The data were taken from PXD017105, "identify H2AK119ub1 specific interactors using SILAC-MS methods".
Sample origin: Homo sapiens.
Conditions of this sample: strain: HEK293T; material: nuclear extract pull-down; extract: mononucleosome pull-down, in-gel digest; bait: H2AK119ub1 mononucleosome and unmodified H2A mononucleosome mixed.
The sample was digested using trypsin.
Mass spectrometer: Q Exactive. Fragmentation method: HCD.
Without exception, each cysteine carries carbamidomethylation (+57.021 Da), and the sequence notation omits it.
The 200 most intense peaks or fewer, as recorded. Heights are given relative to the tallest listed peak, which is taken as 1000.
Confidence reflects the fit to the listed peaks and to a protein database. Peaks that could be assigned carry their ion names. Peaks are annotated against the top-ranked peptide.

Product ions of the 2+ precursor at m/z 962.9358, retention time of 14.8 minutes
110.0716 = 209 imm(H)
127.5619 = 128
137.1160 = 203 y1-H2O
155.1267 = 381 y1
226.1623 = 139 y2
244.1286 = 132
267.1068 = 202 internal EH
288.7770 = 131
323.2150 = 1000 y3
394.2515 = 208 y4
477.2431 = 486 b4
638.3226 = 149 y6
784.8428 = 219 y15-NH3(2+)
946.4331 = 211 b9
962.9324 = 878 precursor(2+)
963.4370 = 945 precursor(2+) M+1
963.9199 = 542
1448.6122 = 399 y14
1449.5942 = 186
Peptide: LPEHPEGGEPEDDEAPAK[+8.0142]
ID confidence: probable, 90%
Modified residues: a heavy SILAC label on K18
Backbone bonds with an ion: 7 of 17
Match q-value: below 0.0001
Protein match: Cell growth-regulating nucleolar protein (LYAR, Q9NX58)
Position in protein: 289-306
Taxon: Homo sapiens